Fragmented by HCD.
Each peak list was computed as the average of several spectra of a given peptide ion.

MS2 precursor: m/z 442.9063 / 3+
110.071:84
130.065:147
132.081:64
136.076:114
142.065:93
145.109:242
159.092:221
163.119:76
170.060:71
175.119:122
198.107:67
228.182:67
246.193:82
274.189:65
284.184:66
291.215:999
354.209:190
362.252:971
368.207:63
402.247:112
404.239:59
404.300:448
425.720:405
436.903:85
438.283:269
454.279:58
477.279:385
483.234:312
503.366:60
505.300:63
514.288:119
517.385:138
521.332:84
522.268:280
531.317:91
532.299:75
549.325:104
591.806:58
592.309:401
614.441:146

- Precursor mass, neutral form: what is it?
  Neutral mass = 3 × (m/z − 1.00728) = 1325.697 Da.

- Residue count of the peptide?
  8 residues.

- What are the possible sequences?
  [+144.1021]-RFTWDDAK[+144.1021] (prob. 0.99)

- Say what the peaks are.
  291.215 y1; 362.252 y2; 425.720 b5 2+; 592.309 y4; 477.279 y3; 483.234 b6 2+; 145.109 whole tag; 159.092 imm. W; 549.325 b3; 531.317 b3-H2O; 436.903 precursor-H2O 3+; 521.332 a3; 532.299 b3-NH3; 274.189 y1-NH3; 368.207 b4 2+

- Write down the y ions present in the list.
  y1, y2, y3 and y4.

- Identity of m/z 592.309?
  Ion y4 is the peak at m/z 592.309: the last 4 residues (DDAK), charge 1+.

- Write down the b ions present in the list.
  b3, b4, b5 and b6.